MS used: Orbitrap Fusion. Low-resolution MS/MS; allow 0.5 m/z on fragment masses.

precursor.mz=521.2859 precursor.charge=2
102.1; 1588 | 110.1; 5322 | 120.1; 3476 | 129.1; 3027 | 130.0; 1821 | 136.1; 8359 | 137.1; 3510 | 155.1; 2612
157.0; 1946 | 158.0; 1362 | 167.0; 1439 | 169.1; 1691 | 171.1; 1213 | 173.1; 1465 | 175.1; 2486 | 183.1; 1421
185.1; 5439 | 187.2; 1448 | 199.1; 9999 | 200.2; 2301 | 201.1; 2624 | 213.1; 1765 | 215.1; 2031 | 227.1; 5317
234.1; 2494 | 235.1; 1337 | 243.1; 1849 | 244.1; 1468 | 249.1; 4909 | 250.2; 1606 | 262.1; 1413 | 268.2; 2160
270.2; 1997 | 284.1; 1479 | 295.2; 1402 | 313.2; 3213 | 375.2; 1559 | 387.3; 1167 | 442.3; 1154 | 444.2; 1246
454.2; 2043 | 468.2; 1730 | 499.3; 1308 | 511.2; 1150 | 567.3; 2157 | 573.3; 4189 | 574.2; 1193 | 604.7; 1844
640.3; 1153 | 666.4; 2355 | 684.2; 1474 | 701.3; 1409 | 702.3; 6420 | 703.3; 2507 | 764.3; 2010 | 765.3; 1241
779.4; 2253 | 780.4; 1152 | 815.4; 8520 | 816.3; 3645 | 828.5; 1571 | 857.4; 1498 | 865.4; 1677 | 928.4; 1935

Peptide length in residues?
Residues: 8.

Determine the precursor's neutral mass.
Subtract 1.00728 from the m/z and multiply the result by 2: 1040.557 Da.

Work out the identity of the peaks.
y(1)+ +R[Label:13C(6)15N(4)]: 185.1
y(2)+ +Q: 313.2
y(3)+ +E: 442.3
y(4)+ +M: 573.3
y(5)+ +E: 702.3
y(6)+ +I: 815.4
y(7)+ +L: 928.4
b(2)+ +LL: 227.1
b(7)+: 857.4
y(2)-H2O+: 295.2
a(2)+: 199.1
y(4)+ 13C: 574.2
y(5)+ 13C: 703.3
y(6)+ 13C: 816.3

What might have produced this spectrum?
1. LLIEMEQR[Label:13C(6)15N(4)], probability 0.99